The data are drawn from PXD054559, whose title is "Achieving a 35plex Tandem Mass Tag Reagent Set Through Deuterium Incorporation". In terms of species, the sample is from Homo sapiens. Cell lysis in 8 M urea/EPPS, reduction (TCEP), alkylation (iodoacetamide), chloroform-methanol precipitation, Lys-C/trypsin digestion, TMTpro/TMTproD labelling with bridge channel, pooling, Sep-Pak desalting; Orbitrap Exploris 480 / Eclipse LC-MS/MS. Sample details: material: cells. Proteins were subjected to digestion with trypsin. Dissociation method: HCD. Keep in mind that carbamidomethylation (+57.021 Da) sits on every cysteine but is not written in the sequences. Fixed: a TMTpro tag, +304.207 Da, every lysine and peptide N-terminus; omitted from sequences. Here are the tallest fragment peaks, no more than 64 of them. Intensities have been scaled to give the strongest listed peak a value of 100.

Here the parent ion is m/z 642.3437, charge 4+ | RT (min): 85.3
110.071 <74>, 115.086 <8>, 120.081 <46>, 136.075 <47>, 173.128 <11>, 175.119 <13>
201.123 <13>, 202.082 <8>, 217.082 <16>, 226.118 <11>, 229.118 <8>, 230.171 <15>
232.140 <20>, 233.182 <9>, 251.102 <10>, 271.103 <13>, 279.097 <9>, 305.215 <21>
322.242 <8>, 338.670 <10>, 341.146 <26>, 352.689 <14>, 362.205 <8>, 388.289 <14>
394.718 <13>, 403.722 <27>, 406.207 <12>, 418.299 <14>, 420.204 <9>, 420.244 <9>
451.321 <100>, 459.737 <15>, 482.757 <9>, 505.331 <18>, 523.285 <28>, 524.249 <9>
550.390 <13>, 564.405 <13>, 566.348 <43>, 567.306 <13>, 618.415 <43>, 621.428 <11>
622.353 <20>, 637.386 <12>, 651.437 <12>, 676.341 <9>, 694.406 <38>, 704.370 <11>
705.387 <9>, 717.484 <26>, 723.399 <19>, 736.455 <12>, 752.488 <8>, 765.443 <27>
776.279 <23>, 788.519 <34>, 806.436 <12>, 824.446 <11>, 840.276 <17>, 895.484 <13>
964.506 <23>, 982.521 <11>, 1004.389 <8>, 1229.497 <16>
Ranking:
1) W(+31.99)VTTASLLDYDTVAGADK, probability 90%
Mods: dioxidation on W1; Chemical formula: C102[13C]14H182N22[15N]4O38; Mass error: -0.1 ppm; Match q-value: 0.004; From protein: Splicing factor 3B subunit 3 (SF3B3, Q15393); Order not shown by the fragments: L7-V13
Fragment assignments:
136.075	imm(Y)
305.215	cleaved tag
451.321	y1
523.285	b1
566.348	y2
622.353	b2
637.386	y3
694.406	y4
705.387	b3-H2O
723.399	b3
765.443	y5
806.436	b4-H2O
824.446	b4
895.484	b5
964.506	b6-H2O
982.521	b6